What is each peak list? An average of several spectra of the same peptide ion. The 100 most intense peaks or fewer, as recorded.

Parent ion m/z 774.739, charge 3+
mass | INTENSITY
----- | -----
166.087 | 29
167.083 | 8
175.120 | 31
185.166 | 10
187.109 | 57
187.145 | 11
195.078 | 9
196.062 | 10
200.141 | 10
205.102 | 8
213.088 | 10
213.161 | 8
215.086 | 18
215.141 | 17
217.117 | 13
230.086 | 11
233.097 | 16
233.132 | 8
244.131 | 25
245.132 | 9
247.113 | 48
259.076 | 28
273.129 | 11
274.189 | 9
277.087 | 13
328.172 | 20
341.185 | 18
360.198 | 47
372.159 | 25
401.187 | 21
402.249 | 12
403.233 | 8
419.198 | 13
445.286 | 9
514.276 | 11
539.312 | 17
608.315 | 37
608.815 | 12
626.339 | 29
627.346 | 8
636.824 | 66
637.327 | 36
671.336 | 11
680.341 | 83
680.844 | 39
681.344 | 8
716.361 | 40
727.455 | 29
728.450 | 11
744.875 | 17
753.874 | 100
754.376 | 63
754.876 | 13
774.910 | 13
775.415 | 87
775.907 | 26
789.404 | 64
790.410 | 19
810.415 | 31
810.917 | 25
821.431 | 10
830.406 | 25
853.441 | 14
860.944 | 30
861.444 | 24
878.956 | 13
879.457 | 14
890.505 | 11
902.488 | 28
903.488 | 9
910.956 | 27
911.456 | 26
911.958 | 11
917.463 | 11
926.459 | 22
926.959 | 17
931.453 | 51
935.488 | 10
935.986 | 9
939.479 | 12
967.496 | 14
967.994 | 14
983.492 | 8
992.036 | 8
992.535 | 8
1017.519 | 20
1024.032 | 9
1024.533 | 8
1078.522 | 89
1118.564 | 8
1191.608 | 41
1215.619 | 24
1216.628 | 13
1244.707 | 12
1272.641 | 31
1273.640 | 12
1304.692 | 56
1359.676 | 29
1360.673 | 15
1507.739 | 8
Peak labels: 753.874 [y13(2+)] | 680.341 [y12(2+)] | 636.824 [y11(2+)] | 789.404 [y6] | 754.376 [y13(2+) isotope] | 680.844 [y12(2+) isotope] | 608.315 [y10(2+)] | 637.327 [y11(2+) isotope] | 810.415 [y14(2+)] | 175.120 [y1] | 1272.641 [y11] | 860.944 [y15(2+)] | 626.339 [y5] | 1359.676 [y12] | 902.488 [y7] | 810.917 [y14(2+) isotope] | 1215.619 [y10] | 861.444 [y15(2+) isotope] | 926.459 [y16(2+)] | 1017.519 [y8] | 790.410 [y6 isotope] | 926.959 [y16(2+) isotope] | 539.312 [y4] | 744.875 [y13-18(2+)] | 1360.673 [y12 isotope] | 1216.628 [y10 isotope] | 754.876 [y13(2+) 2nd isotope] | 419.198 [SVMT internal] | 1273.640 [y11 isotope] | 608.815 [y10(2+) isotope] | 402.249 [y3] | 671.336 [y12-18(2+)] | 917.463 [y16-18(2+)] | 274.189 [y2] | 903.488 [y7 isotope] | 1118.564 [y9] | 681.344 [y12(2+) 2nd isotope] | 627.346 [y5 isotope]
Putative peptide: KRSVMTLFSGPTDIYSHQVR
Probability: 99%
Share of listed intensity explained: 45% | Bond coverage: 16 of 19 | Protein match: Stringent starvation protein A (sspA, P0ACA3) | Position in protein: 7-26 | Protein's organism: Escherichia coli | Residues whose order the peaks leave open: K1-V4

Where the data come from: The sample was sourced from Escherichia coli. The spectra were recorded with HCD fragmentation.